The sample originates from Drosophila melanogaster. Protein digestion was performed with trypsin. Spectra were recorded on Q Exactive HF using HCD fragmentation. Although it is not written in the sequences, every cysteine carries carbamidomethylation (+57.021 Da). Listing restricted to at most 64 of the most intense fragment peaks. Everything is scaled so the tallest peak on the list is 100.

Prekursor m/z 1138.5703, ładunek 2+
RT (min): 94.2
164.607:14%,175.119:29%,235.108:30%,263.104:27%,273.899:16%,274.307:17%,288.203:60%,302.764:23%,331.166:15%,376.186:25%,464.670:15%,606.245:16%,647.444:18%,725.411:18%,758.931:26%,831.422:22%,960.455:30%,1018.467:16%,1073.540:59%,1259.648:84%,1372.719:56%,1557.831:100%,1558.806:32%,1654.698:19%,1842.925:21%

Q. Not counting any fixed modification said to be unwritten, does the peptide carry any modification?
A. No modification to report.

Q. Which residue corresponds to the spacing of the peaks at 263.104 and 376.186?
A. A gap of 113.082 fits leucine or isoleucine (L/I), residue mass 113.084.

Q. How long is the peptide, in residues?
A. Peptide length = 20 residues.

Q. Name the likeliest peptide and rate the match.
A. DFIDDIGQLSVLEEDLADLR [0.99]

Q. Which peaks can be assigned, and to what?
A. 175.119 [y1+]; 235.108 [a2+]; 263.104 [b2+]; 288.203 [y2+]; 376.186 [b3+]; 606.245 [b5+]; 831.422 [y7+]; 960.455 [y8+]; 1073.540 [y9+]; 1259.648 [y11+]; 1372.719 [y12+]; 1557.831 [y14+]

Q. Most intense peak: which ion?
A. The annotation at m/z 1557.831 is y14+, which stands for the last 14 residues (GQLSVLEEDLADLR), charge 1+.

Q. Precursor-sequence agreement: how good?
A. We calculate m/z 1138.5683, so the error is +1.8 ppm.

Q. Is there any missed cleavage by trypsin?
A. None.

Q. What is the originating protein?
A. Apolipoprotein lipid transfer particle (Apoltp, Q7KTG2), residues 3346 to 3365.